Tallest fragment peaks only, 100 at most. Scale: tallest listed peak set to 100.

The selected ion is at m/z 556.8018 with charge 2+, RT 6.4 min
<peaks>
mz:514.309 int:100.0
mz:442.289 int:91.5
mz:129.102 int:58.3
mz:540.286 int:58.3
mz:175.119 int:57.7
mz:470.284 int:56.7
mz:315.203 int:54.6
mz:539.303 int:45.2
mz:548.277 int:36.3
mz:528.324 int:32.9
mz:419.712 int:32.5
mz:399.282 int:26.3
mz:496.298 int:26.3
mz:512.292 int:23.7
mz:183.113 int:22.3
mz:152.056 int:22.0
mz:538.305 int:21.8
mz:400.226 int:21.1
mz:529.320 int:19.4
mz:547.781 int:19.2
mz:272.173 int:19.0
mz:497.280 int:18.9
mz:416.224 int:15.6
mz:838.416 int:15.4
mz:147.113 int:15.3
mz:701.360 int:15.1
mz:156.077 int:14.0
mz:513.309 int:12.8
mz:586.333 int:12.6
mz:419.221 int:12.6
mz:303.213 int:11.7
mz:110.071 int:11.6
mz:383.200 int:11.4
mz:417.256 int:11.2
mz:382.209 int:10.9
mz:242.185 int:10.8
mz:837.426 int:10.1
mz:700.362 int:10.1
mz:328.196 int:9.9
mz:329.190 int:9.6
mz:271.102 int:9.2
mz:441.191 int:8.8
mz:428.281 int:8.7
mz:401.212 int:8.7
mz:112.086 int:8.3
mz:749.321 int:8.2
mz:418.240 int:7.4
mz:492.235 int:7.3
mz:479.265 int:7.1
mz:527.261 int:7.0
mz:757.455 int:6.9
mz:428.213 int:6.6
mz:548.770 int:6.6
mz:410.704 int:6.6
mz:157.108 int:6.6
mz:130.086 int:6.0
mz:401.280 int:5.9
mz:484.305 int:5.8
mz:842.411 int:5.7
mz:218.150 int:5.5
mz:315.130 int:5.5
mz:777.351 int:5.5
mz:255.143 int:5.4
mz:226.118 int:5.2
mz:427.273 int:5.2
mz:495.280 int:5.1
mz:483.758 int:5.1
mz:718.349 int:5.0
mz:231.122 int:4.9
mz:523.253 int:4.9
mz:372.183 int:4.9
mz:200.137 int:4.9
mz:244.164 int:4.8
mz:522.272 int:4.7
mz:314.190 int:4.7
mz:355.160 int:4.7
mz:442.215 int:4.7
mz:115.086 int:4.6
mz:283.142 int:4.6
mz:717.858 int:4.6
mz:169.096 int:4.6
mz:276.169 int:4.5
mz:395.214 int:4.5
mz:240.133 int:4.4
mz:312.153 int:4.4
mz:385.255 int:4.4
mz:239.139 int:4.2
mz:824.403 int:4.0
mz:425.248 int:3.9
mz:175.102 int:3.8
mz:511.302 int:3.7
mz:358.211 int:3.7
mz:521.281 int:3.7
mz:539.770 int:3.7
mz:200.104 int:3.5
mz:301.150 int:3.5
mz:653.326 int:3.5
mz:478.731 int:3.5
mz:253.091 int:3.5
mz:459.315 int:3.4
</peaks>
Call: FKHNGKEPR
Estimated confidence: very likely
Modified residues: none; Chemical formula: C49H77N17O13; Precursor mass error: +0.3 ppm; Explained intensity: 16%; Cleavages seen: 6 of 8; From protein: DNA-directed RNA polymerase subunit alpha (rpoA, B2UL53); Protein positions: 104-112; Protein's organism: Akkermansia muciniphila; Measured neutral mass: 1111.589 Da; Residues the ladder does not order: F1-K2, G5-K6
Identified fragments:
  110.071 H immonium
  112.086 R-NH3 immonium
  157.108 y1-H2O
  175.119 y1
  255.143 y2-NH3
  272.173 y2
  276.169 b2
  383.200 y3-H2O
  395.214 b3-H2O
  401.212 y3
  410.704 y7-NH3^2+
  419.221 y7^2+
  511.302 y4-H2O
  512.292 y4-NH3
  586.333 y5
  700.362 y6
  824.403 b7-NH3
  837.426 y7

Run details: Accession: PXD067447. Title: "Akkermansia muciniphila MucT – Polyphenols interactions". The sample was taken from Akkermansia muciniphila ATCC BAA-835. Conditions of this sample: strain: MucT (ATCC BAA-835); material: cells; medium: basal medium; treatment: vehicle control; time: 21 h. The sample was digested using trypsin. MS/MS on Orbitrap Exploris 480, fragmentation by HCD.